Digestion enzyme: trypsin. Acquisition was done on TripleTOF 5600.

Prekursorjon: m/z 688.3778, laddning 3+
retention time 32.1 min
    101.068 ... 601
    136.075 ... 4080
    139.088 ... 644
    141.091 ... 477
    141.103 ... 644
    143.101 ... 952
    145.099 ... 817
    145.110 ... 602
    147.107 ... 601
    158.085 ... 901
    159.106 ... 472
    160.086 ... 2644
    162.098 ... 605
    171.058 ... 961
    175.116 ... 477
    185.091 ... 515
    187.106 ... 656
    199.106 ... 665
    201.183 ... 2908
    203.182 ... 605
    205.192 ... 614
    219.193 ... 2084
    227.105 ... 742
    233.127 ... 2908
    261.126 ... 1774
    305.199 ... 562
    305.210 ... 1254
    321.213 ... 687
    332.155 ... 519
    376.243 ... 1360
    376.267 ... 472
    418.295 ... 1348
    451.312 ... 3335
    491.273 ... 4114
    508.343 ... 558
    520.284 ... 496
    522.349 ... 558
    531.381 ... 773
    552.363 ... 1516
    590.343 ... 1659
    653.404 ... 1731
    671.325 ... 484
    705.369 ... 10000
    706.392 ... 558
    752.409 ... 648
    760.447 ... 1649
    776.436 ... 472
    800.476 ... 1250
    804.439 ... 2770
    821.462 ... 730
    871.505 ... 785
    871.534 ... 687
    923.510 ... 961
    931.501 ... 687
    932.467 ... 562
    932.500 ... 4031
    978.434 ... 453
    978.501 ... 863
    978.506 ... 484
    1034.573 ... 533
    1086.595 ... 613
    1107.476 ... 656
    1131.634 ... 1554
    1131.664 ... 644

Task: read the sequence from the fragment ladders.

Precursor m/z = 688.3778, charge = 3+, neutral mass = 2062.112 Da.

The y ladder begins at 19.018 (water plus a proton) and is read from the C-terminus:
y1 451.312: +432.294 = K(+304.21)
y2 552.363: +101.051 = T
y3 653.404: +101.041 = T
y4 800.476: +147.072 = F
y5 871.505: +71.029 = A
y6 1034.573: +163.068 = Y
y7 1131.634: +97.061 = P
From: last y ion; to: whole peptide (MH+); difference: 931.48 = residues left unassigned

b series, read from the N-terminus, starting from a proton (1.007):
b1 376.243: +375.236 = A with the terminal +304.21
b2 491.273: +115.030 = D
b3 590.343: +99.070 = V
b4 705.369: +115.026 = D
b5 804.439: +99.070 = V
b6 932.500: +128.061 = Q

(+304.21)-ADVDVQPYAFTTK(+304.21) matches; calculated mass 2062.120 Da.

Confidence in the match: 99%
Peak assignments:
* 705.369 = b4
* 491.273 = b2
* 136.075 = Imm-Y
* 932.500 = b6
* 451.312 = y1
* 804.439 = b5
* 653.404 = y3
* 590.343 = b3
* 1131.634 = y7
* 552.363 = y2
* 376.243 = b1
* 305.210 = intact tag
* 800.476 = y4
* 871.505 = y5
* 1034.573 = y6
* 332.155 = internal-PYA
* 776.436 = a5